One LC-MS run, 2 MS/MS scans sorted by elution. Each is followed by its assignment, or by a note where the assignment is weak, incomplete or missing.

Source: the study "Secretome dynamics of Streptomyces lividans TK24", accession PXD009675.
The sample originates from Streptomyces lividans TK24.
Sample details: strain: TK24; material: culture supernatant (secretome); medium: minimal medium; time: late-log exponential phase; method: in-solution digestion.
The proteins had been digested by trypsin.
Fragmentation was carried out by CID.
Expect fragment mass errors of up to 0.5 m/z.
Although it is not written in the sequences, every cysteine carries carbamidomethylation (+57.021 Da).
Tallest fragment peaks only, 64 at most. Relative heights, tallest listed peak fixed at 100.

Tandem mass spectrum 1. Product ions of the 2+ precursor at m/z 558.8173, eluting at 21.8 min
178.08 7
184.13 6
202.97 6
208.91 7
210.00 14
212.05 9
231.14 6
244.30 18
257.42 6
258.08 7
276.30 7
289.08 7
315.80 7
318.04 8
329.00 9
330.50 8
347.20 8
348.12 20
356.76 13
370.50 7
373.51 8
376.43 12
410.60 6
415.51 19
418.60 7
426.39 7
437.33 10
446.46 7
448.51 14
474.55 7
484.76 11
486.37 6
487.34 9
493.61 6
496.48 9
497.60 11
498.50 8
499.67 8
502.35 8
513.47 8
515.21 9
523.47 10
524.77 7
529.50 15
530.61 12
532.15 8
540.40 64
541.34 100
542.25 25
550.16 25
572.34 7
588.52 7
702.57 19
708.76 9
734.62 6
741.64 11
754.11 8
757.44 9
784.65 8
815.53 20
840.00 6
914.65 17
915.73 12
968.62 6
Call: TTVINAVGDVK
How sure: about even, 60%
Also possible: none
Peak assignments: precursor-H2O^2 = 550.16; y8 = 815.53; y7 = 702.57; b4 = 415.51; y9 = 914.65; b5 = 529.50; y9+i = 915.73; y6 = 588.52

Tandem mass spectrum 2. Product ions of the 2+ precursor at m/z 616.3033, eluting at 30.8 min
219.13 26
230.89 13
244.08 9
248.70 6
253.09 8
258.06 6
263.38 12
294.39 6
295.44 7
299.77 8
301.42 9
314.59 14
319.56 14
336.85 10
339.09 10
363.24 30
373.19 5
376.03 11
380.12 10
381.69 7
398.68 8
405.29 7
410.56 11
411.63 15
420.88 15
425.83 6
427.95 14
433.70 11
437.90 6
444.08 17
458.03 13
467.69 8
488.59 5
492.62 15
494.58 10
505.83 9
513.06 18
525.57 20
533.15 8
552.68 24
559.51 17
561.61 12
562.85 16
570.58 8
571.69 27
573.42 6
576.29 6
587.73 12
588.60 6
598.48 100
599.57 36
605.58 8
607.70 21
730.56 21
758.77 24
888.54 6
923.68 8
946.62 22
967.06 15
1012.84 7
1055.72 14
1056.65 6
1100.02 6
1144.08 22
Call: no confident match